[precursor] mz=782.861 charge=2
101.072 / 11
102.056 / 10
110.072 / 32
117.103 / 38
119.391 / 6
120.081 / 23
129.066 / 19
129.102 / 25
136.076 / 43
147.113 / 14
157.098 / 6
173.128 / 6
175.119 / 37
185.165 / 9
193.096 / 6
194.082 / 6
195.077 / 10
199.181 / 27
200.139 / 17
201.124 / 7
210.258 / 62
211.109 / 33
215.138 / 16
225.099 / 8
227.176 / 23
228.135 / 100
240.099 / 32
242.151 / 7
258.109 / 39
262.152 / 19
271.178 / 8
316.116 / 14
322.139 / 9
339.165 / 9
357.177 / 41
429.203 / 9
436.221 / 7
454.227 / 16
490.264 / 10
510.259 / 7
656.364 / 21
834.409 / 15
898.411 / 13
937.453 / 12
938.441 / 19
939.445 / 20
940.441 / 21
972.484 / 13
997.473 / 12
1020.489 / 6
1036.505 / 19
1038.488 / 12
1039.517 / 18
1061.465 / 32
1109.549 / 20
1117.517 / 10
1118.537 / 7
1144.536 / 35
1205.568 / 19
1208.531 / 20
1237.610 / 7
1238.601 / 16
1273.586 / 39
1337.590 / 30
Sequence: VQEFYNFM(+15.99)VESR
Conf.: 0.99
Elemental formula: C70H101N17O22S
Theoretical neutral mass: 1563.7028 Da
Matched intensity: 41%
Cleavages seen: 7 of 11
Taxon: Bacillus subtilis
Precursor neutral mass: 1563.707 Da
Order not fixed by the main ion series: V1-Q2, N6-M8, V9-E10
Assigned peaks: {"immonium Q": 101.072, "immonium E": 102.056, "immonium F": 120.081, "immonium Y": 136.076, "y1+": 175.119, "a2+": 200.139, "b2-NH3+": 211.109, "b2+": 228.135, "y2+": 262.152, "b3-H2O+": 339.165, "b3+": 357.177, "y4+": 490.264, "y7-CH4SO+": 834.409, "y7+": 898.411, "y8-CH4SO+": 997.473, "y8+": 1061.465, "y9+": 1208.531, "y10-CH4SO+": 1273.586, "y10+": 1337.590}

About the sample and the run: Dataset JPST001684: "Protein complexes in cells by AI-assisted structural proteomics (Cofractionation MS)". Species of origin: Bacillus subtilis subsp. subtilis str. 168. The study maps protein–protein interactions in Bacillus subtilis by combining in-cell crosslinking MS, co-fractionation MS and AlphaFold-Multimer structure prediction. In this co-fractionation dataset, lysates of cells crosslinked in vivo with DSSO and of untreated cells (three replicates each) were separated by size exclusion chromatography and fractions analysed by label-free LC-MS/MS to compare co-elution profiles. The sample: strain: 168. The proteins had been digested by trypsin. Instrument = Q Exactive.